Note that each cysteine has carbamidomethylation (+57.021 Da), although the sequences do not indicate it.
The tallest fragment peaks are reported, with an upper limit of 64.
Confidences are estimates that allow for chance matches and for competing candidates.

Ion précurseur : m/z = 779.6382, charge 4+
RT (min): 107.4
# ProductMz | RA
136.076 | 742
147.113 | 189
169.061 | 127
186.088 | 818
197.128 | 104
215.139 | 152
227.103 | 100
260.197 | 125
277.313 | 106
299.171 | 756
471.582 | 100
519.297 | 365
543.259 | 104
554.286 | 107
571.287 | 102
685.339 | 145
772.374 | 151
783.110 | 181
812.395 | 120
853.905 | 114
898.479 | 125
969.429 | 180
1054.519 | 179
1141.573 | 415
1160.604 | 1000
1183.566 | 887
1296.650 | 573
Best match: LTSFHPEIEELLYSSVENEEHICVLK 0.99
PTMs: only the fixed ones
Backbone bonds with an ion: 13 of 25
Protein: Sucrose synthase (KK1_004072, A0A151SSH8)
Position in protein: 541-566
Protein's organism: Cajanus cajan
Precursor neutral mass: 3114.524 Da
Fragment ions:
ion	m/z
Y immonium	136.076
y1	147.113
b2-H2O	197.128
b2	215.139
int. PE	227.103
y2	260.197
y4	519.297
y9(2+)	571.287
y11(2+)	685.339
y13(2+)	772.374
b7	812.395
y14(2+)	853.905
y7	898.479
b9	1054.519
y9	1141.573
b10	1183.566
b11	1296.650

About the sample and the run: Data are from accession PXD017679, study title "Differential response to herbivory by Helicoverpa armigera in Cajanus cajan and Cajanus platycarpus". The sample under study is from Cajanus cajan. Recorded for this sample: material: leaf. The digest was prepared with trypsin. Mass spectrometer used: Q Exactive HF.